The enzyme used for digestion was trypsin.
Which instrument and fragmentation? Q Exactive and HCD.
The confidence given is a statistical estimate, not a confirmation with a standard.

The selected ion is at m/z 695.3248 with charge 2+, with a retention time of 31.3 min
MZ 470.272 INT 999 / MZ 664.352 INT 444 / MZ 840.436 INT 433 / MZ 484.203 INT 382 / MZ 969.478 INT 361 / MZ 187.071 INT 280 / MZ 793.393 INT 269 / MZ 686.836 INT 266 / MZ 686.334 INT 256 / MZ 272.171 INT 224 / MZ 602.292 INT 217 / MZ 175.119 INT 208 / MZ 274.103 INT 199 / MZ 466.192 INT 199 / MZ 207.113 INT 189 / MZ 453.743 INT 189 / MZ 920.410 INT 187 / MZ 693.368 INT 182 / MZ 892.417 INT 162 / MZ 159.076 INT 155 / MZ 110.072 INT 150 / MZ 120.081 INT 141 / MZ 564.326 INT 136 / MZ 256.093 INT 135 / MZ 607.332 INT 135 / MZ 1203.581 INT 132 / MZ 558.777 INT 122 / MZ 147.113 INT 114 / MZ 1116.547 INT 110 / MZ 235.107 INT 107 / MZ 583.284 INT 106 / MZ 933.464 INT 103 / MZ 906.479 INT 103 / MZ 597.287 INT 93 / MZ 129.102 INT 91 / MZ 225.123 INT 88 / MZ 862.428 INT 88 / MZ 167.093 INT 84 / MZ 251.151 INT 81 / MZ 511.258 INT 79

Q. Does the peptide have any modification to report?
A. No, there is none to report.

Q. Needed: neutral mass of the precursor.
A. 1388.635 Da; that is (m/z − 1.00728) times 2.

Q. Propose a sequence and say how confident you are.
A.
  GESFEFENFKR (0.99)

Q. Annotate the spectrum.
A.
- 840.436: y6
- 969.478: y7
- 187.071: b2
- 602.292: y9++
- 175.119: y1
- 274.103: b3
- 693.368: y5
- 159.076: a2
- 120.081: F immonium
- 564.326: y4
- 256.093: b3-H2O
- 1203.581: y9
- 558.777: y8++
- 1116.547: y8

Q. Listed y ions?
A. y1, y4, y5, y6, y7, y8 and y9.

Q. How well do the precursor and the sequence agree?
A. Calc. m/z 695.3253, error -0.7 ppm.